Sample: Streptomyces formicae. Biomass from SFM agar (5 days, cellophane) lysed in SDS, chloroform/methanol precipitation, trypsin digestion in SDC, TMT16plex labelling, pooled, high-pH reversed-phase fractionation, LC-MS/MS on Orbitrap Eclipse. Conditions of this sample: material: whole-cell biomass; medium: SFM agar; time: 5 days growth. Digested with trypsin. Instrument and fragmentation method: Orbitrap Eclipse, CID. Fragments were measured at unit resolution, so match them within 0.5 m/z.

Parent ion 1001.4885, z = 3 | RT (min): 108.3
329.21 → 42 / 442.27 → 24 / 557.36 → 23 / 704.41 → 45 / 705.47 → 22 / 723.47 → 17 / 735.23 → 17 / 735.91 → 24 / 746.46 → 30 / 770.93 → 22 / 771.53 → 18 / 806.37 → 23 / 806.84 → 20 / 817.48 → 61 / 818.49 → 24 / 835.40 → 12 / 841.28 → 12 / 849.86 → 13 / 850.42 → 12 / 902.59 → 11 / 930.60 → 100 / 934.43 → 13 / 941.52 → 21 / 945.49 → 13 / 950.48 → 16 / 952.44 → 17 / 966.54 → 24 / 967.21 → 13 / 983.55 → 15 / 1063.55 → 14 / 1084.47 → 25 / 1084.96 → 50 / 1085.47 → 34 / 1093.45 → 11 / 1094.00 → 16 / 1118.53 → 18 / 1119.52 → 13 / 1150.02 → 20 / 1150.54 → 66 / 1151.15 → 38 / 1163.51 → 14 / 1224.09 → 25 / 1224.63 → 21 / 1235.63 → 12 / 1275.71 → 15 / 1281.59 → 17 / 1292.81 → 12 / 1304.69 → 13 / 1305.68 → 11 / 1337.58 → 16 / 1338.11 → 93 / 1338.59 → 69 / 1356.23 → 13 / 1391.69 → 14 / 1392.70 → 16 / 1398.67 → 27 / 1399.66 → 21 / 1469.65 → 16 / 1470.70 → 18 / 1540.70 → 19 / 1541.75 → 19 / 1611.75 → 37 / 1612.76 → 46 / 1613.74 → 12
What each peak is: {"y3": 329.21, "y4": 442.27, "y5": 557.36, "y6": 704.41, "y6 13C": 705.47, "b12^2+": 806.37, "y7": 817.48, "y7 13C": 818.49, "b4": 835.40, "b13^2+": 849.86, "y20^2+ or b17-18^2+": 1084.47, "b17^2+": 1094.00, "y10": 1118.53, "y10 13C": 1119.52, "b18^2+": 1150.54, "b8-18 or b20^2+": 1281.59, "y11": 1304.69, "y11 13C": 1305.68, "b21^2+": 1338.11, "y12": 1391.69, "b9": 1398.67, "b9 13C": 1399.66, "b10": 1469.65, "b11": 1540.70, "b11 13C": 1541.75, "b12": 1611.75}
Candidate: (tmtpro)-C(cam)LEQYADDVAAASWDSVIFDLPGR
How sure: firm
Chemical formula: C127[13C]7H201N31[15N]2O43S; Calculated mass: 3001.4452 Da; Share of listed intensity explained: 45%; Bonds covered: 12 of 23; Measured neutral mass: 3001.444 Da; Order not shown by the fragments: C1-Q4, Y5-V9, D15-V17, P22-R24